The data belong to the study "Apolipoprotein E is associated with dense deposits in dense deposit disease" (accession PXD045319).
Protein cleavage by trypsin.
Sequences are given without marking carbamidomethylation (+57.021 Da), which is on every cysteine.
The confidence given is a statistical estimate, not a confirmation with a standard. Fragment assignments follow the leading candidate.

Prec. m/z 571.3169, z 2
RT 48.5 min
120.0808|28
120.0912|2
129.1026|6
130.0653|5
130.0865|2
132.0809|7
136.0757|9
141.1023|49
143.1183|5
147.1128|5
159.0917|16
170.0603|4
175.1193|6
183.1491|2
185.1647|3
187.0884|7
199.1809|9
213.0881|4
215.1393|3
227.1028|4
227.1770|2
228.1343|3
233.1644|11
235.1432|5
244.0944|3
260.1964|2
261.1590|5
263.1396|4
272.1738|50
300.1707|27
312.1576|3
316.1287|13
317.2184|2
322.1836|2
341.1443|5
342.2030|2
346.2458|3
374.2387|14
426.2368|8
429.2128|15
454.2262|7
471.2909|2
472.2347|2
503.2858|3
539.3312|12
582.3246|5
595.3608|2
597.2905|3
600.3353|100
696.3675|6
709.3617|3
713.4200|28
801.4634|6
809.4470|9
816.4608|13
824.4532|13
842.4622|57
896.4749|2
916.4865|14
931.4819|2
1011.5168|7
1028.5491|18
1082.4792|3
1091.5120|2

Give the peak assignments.
129.10 is y1-H2O, 130.09 is y1-NH3, 147.11 is y1, 159.09 is immonium W, 227.10 is internal-PE, 228.13 is internal-GGL, 244.09 is internal-EGG, 260.20 is y2, 272.17 is a2, 300.17 is b2, 316.13 is internal-WE, 317.22 is y3, 341.14 is internal-PEGG, 374.24 is y4, 429.21 is b3, 454.23 is internal-PEGGL, 503.29 is y5, 582.32 is y6-H2O, 600.34 is y6, 713.42 is y7, 824.45 is y8-H2O, 842.46 is y8, 1011.52 is y9-NH3, 1028.55 is y9

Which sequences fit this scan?
IWEIPEGGLK
Probability correct: 0.99